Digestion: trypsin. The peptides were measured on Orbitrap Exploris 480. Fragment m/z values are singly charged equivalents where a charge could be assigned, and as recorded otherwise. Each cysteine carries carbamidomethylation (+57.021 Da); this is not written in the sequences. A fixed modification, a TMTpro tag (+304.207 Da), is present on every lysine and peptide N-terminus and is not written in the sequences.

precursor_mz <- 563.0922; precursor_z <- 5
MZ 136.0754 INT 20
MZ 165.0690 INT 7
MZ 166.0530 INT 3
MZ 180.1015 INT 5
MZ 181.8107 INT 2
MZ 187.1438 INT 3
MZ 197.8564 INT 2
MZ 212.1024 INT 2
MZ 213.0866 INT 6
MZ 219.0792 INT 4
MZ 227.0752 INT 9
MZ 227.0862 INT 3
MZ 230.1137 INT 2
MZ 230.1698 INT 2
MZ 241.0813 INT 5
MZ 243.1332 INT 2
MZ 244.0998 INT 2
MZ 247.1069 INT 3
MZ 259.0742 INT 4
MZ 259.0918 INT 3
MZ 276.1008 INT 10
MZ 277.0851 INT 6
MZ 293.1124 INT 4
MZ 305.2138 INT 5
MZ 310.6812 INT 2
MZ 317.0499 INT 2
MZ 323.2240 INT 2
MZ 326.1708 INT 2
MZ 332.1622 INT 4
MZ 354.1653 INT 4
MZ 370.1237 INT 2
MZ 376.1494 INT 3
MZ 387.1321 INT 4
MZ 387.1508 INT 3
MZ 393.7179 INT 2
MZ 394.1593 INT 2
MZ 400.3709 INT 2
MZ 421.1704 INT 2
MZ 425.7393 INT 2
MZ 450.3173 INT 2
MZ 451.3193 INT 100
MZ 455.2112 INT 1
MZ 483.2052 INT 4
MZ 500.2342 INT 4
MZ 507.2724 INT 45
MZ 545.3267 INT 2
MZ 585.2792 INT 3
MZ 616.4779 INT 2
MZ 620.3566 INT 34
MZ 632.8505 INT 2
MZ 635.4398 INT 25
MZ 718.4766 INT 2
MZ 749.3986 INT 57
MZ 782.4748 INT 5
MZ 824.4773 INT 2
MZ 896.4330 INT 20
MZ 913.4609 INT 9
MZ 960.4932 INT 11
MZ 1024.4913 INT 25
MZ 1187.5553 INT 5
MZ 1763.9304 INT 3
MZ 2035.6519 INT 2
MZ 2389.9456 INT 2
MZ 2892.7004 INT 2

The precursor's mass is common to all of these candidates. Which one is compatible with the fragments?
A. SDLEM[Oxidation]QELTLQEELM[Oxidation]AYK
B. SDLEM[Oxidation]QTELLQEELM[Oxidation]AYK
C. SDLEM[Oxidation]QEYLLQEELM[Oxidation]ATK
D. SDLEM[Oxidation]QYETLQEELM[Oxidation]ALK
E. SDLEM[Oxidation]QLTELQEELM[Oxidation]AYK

The peptide is SDLEM[Oxidation]QYETLQEELM[Oxidation]ALK (D). Looking at matched b and y ions, we get 6 for A, 6 for B, 6 for C, 9 for D and 6 for E.

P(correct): 99%
What each peak is:
| m/z | ion |
|---|---|
| 451.3193 | y1 |
| 749.3986 | b4 |
| 507.2724 | b2 |
| 620.3566 | b3 |
| 1024.4913 | b6 |
| 635.4398 | y3 |
| 136.0754 | Y immonium |
| 896.4330 | b5 |
| 960.4932 | b6-64 |
| 276.1008 | internal-M[Oxidation]Q |
| 277.0851 | internal-EM[Oxidation] |
| 1187.5553 | b7 |
| 241.0813 | internal-EE-18 |
| 305.2138 | cleaved tag |
| 782.4748 | y4 |
| 259.0742 | internal-EM[Oxidation]-18 |
| 500.2342 | internal-LQEE |
| 293.1124 | internal-YE |
| 219.0792 | internal-M[Oxidation]A |
| 332.1622 | internal-LM[Oxidation]A |
| 259.0918 | internal-EE |
| 376.1494 | internal-YET-18 |
| 387.1508 | internal-QEE |
| 718.4766 | y4-64 |
| 394.1593 | internal-YET |
| 421.1704 | internal-QYE |
| 243.1332 | internal-LE |